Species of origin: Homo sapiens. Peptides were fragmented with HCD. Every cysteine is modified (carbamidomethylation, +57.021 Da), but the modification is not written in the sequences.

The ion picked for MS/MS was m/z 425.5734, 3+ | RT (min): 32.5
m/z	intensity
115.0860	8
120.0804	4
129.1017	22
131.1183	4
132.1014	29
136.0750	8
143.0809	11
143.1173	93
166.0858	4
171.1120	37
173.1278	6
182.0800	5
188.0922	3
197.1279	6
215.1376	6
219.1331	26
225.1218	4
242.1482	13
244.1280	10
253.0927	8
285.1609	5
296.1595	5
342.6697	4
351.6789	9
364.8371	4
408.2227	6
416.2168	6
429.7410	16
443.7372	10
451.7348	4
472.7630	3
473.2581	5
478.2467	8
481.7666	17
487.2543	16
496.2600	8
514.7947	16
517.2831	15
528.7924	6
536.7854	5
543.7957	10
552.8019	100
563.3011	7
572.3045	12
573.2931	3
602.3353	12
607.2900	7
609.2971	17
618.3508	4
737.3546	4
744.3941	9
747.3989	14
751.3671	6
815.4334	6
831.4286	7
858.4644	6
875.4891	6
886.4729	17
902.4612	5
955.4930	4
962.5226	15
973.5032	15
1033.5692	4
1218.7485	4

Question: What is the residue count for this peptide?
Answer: Its length is 13 residues.

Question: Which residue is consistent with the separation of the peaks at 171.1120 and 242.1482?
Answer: The spacing of 71.0362 matches alanine (A), whose residue mass is 71.0371.

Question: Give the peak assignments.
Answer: 132.10 y1 +L | 219.13 y2 +S | 618.35 y6 | 747.40 y7 +E | 875.49 y8 +K | 962.52 y9 +S | 481.77 y9^2+ | 1033.57 y10 +A | 517.28 y10^2+ | 552.80 y11^2+ +A | 602.34 y12^2+ +V | 171.11 b2 +AV | 242.15 b3 +A | 528.79 b11^2+ | 572.30 b12^2+ +S | 858.46 y8-NH3 | 429.74 y8-NH3^2+ | 472.76 y9-H2O^2+ | 473.26 y9-NH3^2+ | 543.80 y11-H2O^2+ | 563.30 b12-H2O^2+ | 143.12 a2 | 115.09 internal AA-CO | 143.08 internal AA | 244.13 internal SGV

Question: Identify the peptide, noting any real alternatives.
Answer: AVAASKERSGVSL
Confidence: firm, 99%
Alternative assignments: -